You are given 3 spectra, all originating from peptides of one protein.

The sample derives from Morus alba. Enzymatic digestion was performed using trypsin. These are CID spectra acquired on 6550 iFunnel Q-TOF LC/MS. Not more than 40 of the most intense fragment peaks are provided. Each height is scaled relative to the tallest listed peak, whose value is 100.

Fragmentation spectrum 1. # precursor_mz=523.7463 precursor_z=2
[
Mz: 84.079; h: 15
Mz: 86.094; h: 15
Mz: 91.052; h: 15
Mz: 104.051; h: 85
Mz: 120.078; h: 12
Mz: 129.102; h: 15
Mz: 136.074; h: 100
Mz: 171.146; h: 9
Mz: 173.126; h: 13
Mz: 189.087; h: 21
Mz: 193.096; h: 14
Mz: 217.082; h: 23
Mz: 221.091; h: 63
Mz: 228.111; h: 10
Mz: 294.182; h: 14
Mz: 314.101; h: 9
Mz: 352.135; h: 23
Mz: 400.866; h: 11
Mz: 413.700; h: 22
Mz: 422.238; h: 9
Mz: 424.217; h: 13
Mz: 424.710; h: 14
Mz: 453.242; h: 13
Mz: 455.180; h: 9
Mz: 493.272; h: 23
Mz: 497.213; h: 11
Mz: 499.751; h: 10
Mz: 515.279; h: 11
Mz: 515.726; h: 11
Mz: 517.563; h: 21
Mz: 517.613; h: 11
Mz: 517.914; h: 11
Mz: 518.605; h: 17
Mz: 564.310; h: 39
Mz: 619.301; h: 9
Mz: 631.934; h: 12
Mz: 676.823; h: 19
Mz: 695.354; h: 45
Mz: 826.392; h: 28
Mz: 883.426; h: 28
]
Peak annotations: 294.18 [y2 +FK]; 422.24 [y3 +Q]; 493.27 [y4 +A]; 564.31 [y5 +A]; 695.35 [y6 +M]; 826.39 [y7 +M]; 413.70 [y7^2]; 883.43 [y8 +G]; 221.09 [b2 +YG]; 352.14 [b3 +M]; 129.10 [y1-H2O]; 193.10 [a2]; 84.08 [imm. K-NH3]; 104.05 [imm. M]; 120.08 [imm. F]; 136.07 [imm. Y]
Potential peptides:
1. YGMMAAQFK | 99%

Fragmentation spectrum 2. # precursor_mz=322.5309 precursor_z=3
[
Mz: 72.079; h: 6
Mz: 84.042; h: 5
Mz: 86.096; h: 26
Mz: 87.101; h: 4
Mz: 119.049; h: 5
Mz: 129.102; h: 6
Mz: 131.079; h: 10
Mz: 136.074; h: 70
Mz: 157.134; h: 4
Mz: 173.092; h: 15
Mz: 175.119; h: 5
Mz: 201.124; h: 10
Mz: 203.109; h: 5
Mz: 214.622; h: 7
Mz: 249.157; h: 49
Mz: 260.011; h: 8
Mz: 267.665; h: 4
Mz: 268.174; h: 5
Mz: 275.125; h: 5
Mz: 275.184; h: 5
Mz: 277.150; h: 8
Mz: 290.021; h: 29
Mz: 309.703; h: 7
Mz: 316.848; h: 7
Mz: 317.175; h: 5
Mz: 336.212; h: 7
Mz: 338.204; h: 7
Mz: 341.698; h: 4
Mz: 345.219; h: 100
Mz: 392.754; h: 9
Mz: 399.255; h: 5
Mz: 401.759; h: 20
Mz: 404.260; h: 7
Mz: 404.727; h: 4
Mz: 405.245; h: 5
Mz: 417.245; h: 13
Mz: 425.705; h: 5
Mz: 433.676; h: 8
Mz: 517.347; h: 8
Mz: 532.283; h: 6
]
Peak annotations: 175.12 [y1 +R]; 404.26 [y3 +TK]; 517.35 [y4 +I]; 309.70 [y5^2 +T]; 345.22 [y6^2 +A]; 401.76 [y7^2 +I]; 268.17 [y7^3]; 277.15 [b2 +YI]; 336.21 [y6-H2O^2]; 392.75 [y7-H2O^2]; 249.16 [a2]; 173.09 [internal AT]; 86.10 [imm. L/I]; 136.07 [imm. Y]; 87.10 [imm. L/I iso1]
Potential peptides:
1. YIATITKR | 99%

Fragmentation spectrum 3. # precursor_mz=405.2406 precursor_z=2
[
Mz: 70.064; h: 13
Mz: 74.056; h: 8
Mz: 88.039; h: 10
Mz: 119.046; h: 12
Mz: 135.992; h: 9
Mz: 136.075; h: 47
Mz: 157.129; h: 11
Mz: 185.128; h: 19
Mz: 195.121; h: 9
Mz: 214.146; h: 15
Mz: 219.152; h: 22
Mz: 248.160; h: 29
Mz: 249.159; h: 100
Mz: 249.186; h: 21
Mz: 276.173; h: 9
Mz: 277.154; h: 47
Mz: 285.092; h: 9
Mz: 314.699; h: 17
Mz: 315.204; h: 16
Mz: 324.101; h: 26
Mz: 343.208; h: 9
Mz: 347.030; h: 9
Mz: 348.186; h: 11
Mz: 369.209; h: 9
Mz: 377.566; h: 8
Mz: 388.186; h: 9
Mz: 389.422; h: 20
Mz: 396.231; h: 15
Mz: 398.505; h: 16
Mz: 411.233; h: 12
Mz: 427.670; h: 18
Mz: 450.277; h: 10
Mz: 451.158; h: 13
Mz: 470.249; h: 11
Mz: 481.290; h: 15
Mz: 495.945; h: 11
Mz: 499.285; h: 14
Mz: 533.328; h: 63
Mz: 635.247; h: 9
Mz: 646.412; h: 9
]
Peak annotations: 248.16 [y2 +TK]; 533.33 [y5 +ATI]; 646.41 [y6 +I]; 277.15 [b2 +YI]; 249.16 [a2]; 185.13 [internal IA]; 136.08 [imm. Y]
Potential peptides:
1. YIATITK | 90%

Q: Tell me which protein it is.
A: NAD(P)H dehydrogenase (quinone) (L484_002936, W9SHP8, Morus notabilis).

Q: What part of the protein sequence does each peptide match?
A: YGMMAAQFK (82-90), YIATITK (191-197), YIATITKR (191-198).

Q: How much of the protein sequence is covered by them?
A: The sequence coverage is 17 of 203 residues, equal to 8%.